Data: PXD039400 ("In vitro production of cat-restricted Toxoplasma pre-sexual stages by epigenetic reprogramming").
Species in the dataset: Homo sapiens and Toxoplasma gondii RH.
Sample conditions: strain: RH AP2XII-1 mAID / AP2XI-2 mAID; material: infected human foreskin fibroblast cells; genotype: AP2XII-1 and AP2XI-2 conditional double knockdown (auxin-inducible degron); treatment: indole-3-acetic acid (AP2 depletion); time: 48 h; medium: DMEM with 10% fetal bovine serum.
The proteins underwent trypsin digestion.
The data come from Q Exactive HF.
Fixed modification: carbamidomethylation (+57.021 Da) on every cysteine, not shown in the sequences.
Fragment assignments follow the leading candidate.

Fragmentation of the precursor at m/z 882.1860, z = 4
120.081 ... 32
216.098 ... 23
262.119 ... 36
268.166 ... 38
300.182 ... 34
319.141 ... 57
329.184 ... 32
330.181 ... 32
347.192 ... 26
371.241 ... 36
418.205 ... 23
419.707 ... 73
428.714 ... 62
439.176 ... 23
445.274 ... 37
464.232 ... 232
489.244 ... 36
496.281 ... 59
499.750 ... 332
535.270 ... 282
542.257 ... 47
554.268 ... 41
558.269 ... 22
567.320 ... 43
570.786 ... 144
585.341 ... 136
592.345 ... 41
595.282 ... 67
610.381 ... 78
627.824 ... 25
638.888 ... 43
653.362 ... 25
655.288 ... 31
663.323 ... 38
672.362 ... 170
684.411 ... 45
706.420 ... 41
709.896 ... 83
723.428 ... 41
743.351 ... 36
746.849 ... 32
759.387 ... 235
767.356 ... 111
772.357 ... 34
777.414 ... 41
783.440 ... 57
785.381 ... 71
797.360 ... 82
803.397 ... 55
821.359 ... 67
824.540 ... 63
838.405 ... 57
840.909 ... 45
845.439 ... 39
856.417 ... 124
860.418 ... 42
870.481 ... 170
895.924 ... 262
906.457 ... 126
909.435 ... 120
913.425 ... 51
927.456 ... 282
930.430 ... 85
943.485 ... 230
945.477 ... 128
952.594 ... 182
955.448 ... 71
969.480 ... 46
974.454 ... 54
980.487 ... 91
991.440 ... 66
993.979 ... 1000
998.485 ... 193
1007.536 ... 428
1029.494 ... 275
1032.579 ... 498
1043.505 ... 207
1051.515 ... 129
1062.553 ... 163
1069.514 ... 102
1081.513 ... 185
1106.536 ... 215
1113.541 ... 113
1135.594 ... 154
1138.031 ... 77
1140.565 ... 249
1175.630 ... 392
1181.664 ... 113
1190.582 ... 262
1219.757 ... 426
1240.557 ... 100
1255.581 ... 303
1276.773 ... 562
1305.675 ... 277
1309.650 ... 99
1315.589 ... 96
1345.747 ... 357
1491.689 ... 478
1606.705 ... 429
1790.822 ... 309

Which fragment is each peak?
347.192 is y3 +EAK, 672.362 is y6 +PEV, 759.387 is y7 +S, 906.457 is y8 +F, 1043.505 is y9 +H, 1190.582 is y10 +F, 1491.689 is y13 +GED, 1606.705 is y14 +D, 1790.822 is y16 +AL, 895.924 is y16++, 993.979 is y18++ +PV, 1029.494 is y19++ +A, 542.257 is b6, 785.381 is b9 +AAT, 856.417 is b10 +A, 927.456 is b11 +A, 998.485 is b12 +A, 1069.514 is b13 +A, 1140.565 is b14 +A, 329.184 is y3-H2O, 558.269 is y5-NH3, 595.282 is b7-H2O, 767.356 is b9-H2O, 838.405 is b10-H2O, 909.435 is b11-H2O, 980.487 is b12-H2O, 1051.515 is b13-H2O, 216.098 is internal-SGA, 268.166 is internal-APV, 120.081 is immonium F

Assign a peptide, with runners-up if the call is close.
1. LAGNADAATAAAAAISGAAPVALDGEDFHFSPEVEAK	99%
Likely co-fragmented peptide: SLVWGPGLQAAVVLPVR (2+), giving 371.241 is y3, 824.540 is y8, 952.594 is y9, 1219.757 is y12, 1276.773 is y13